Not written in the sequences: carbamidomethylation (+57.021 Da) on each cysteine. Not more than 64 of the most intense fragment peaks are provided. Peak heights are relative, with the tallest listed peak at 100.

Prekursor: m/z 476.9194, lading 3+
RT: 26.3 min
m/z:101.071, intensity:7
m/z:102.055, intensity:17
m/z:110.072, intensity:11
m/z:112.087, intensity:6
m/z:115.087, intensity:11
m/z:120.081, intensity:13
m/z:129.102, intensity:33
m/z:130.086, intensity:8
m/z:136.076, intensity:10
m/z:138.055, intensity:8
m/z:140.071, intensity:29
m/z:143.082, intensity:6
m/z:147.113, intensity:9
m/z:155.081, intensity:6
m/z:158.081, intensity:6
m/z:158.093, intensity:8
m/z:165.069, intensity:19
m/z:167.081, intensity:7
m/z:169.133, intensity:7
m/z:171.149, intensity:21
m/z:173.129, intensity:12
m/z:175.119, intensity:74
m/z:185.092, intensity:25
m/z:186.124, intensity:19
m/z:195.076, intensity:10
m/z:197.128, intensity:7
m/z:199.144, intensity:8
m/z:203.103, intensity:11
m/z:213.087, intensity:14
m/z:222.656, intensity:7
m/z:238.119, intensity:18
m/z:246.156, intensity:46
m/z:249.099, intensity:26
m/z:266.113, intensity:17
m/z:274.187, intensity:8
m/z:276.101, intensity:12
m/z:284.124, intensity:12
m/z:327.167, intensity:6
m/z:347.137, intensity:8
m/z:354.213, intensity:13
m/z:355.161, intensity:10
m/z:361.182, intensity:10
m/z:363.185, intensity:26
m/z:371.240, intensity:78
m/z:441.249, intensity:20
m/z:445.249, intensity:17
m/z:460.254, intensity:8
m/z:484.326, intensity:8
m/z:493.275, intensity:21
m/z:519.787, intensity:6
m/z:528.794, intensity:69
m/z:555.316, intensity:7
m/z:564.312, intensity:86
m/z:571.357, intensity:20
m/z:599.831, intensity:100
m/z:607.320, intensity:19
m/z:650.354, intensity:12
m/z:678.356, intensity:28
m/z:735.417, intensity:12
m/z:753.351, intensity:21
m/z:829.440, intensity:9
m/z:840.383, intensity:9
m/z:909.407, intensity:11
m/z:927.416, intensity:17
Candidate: ETAAAREESLPVR
Assignment confidence: confident
Modified residues: none
Precursor error: -0.3 ppm
Matched intensity: 54%
Ions assigned:
175.119,y1+
274.187,y2+
371.240,y3+
186.124,y3++
484.326,y4+
571.357,y5+
829.440,y7+
493.275,y8++
528.794,y9++
564.312,y10++
599.831,y11++
650.354,y12++
158.093,y1-NH3+
354.213,y3-NH3+
519.787,y9-H2O++
213.087,b2-H2O+
284.124,b3-H2O+
355.161,b4-H2O+
840.383,b8-H2O+
927.416,b9-H2O+
102.055,a1+
203.103,a2+
115.087,internal AA-CO
143.082,internal AA
169.133,internal PV-CO
197.128,internal PV
112.087,immonium R-NH3

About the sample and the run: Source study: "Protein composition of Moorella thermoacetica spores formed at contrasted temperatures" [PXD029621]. The sample was prepared from Moorella thermoacetica ATCC 39073. The proteins underwent trypsin digestion. Tandem mass spectra were obtained on Exactive Plus by means of HCD fragmentation.